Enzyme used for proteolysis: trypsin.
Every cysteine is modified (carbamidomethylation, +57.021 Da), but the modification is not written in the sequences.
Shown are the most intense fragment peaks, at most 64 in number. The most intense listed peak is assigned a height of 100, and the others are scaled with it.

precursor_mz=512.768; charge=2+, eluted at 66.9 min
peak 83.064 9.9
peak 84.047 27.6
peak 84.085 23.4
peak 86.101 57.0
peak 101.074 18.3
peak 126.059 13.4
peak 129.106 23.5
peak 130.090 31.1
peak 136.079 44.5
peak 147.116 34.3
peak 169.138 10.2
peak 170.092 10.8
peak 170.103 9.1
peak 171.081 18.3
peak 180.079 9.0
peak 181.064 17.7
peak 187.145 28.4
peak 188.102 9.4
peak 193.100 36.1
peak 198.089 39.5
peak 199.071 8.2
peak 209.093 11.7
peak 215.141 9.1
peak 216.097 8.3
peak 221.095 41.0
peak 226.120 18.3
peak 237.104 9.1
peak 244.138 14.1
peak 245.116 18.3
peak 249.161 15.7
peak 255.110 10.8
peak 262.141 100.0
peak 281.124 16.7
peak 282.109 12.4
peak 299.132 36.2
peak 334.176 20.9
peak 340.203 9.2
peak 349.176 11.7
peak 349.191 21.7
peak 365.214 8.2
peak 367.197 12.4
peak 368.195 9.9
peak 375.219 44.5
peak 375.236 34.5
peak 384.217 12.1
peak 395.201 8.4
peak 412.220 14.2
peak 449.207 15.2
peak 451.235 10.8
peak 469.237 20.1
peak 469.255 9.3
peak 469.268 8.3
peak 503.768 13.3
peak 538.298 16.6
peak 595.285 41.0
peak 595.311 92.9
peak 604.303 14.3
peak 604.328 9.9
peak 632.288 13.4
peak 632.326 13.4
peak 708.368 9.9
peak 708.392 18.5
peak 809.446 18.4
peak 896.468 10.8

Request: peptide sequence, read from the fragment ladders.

Precursor: m/z 512.768; charge: 2+; neutral mass: 1023.521 Da.

The y series goes from the C-terminus, and its starting value is water plus a proton (19.018):
y1 147.116: +128.098 = K
y2 262.141: +115.025 = D
y3 375.219: +113.078 = L/I
y4 538.298: +163.079 = Y
y5 595.311: +57.013 = G
y6 708.392: +113.081 = L/I
y7 809.446: +101.054 = T
y8 896.468: +87.022 = S
From the final y ion to the whole peptide (MH+): 128.06 = Q

QSTIGYLDK is the matched peptide, and its calculated mass is 1023.524 Da. The mass differences alone cannot distinguish L from I.

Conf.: very high, 99%
Interpreted peaks: 147.116 y1; 262.141 y2; 375.219 y3; 538.298 y4; 595.311 y5; 708.392 y6; 809.446 y7; 896.468 y8; 216.097 b2; 245.116 y2-NH3; 198.089 b2-H2O; 199.071 b2-NH3; 299.132 b3-H2O; 412.220 b4-H2O; 469.237 b5-H2O; 188.102 a2; 503.768 prec-H2O²⁺; 334.176 int. IGY; 449.207 int. GYLD